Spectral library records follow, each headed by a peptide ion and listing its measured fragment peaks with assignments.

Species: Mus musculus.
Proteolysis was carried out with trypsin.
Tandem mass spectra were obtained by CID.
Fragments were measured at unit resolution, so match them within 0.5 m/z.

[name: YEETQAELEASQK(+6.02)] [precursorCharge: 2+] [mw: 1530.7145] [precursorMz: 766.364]
881.55 : 100% (y8)
810.48 : 59% (y7)
568.34 : 57% (y5)
681.44 : 52% (y6)
439.29 : 49% (y4)
1239.71 : 48% (y11)
1110.65 : 46% (y10)
651.29 : 33% (b5)
368.28 : 33% (y3)
1009.55 : 33% (y9)
882.47 : 31% (y8 iso1)
293.21 : 30% (b2)
1093.57 : 26% (b9 or y10-NH3)
1164.54 : 22% (b10)
265.16 : 21% (a2)
422.12 : 20% (b3)
722.30 : 19% (b6)
964.47 : 19% (b8)
1111.68 : 18% (y10 iso1)
1240.64 : 17% (y11 iso1)
633.22 : 16% (b5-H2O)
523.20 : 16% (b4)
851.39 : 16% (b7)
811.42 : 15% (y7 iso1)
1010.52 : 15% (y9 iso1)
748.55 : 14%
704.29 : 12% (b6-H2O)
757.98 : 12%
682.45 : 11% (y6 iso1)
1094.60 : 11%
1165.56 : 10% (b10 iso1)
757.27 : 10% (p-H2O++)
992.53 : 9% (y9-NH3)
946.52 : 8% (b8-H2O)
723.29 : 8% (b6 iso1)
569.36 : 8% (y5 iso1)
421.32 : 8% (y4-H2O)
965.45 : 8% (b8 iso1)
833.39 : 8% (b7-H2O)
634.21 : 8%
505.25 : 8% (b4-H2O)
852.23 : 8% (b7 iso1)
924.65 : 8%
652.23 : 7% (b5 iso1)
792.59 : 7% (y7-H2O)
705.33 : 7%
341.16 : 7% (y6++)
1075.43 : 6% (b9-H2O)
550.31 : 6% (y5-H2O)
541.22 : 6%
1379.54 : 5% (b12)
540.23 : 5%
947.43 : 5%
740.43 : 5%
594.28 : 4%
834.39 : 4%
404.29 : 4% (b3-H2O)
616.29 : 4%
440.31 : 4% (y4 iso1)
504.22 : 4%
1251.56 : 4% (b11)
749.31 : 4%
524.20 : 4% (b4 iso1)
686.40 : 4%
$$$$
Estimated confidence: 99%